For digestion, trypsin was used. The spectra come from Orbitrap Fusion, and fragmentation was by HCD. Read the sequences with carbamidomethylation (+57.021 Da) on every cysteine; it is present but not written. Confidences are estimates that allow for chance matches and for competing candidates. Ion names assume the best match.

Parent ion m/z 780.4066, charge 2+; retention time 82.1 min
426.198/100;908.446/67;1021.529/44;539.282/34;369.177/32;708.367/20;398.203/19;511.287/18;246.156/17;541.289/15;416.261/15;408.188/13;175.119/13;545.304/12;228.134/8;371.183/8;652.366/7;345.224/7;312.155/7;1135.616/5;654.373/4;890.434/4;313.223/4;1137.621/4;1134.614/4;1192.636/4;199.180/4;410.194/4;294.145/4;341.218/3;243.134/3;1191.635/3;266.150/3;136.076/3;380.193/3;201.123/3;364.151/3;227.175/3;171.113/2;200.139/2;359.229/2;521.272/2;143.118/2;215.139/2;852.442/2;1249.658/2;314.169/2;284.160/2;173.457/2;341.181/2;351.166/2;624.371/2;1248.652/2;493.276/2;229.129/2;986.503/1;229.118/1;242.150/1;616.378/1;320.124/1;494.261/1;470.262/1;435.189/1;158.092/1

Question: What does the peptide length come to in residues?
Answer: A total of 15 residues.

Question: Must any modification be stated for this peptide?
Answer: Yes. Modification list: cyclisation to pyroglutamate on the N-terminus.

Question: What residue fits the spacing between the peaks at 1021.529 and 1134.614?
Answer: The difference is 113.085, which corresponds to leucine or isoleucine (L/I), residue mass 113.084.

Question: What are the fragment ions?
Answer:
175.119 → y1 +R
246.156 → y2 +A
345.224 → y3 +V
416.261 → y4 +A
545.304 → y5 +E
708.367 → y6 +Y
908.446 → y8 +EA
1021.529 → y9 +I
1134.614 → y10 +L
1191.635 → y11 +G
1248.652 → y12 +G
312.155 → b3 +(-17.03)-QSL
369.177 → b4 +G
426.198 → b5 +G
539.282 → b6 +L
652.366 → b7 +I
852.442 → b9 +EA
158.092 → y1-NH3
229.129 → y2-NH3
890.434 → y8-H2O
294.145 → b3-H2O
351.166 → b4-H2O
408.188 → b5-H2O
521.272 → b6-H2O
284.160 → a3
341.181 → a4
398.203 → a5
511.287 → a6
624.371 → a7
143.118 → int(LG-CO)
171.113 → int(LG)
199.180 → int(LI-CO)
201.123 → int(SL)
215.139 → int(IE-CO)
227.175 → int(LI)
228.134 → int(LGG)
242.150 → int(AVA)
243.134 → int(IE)
314.169 → int(IEA)
341.218 → int(LGGL)
364.151 → int(EAY)
435.189 → int(AYEA)
136.076 → Y immonium
1135.616 → y10+i
1192.636 → y11+i
1249.658 → y12+i

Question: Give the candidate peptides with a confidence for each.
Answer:
* (-17.03)-QSLGGLIEAYEAVAR | high, 99%

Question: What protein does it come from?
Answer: Phosphoribosylaminoimidazole-succinocarboxamide synthase (purC, P0A7D9), residues 216 to 230.

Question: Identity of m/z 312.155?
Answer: Ion b3 is the peak at m/z 312.155: the first 3 residues (QSL), charge 1+.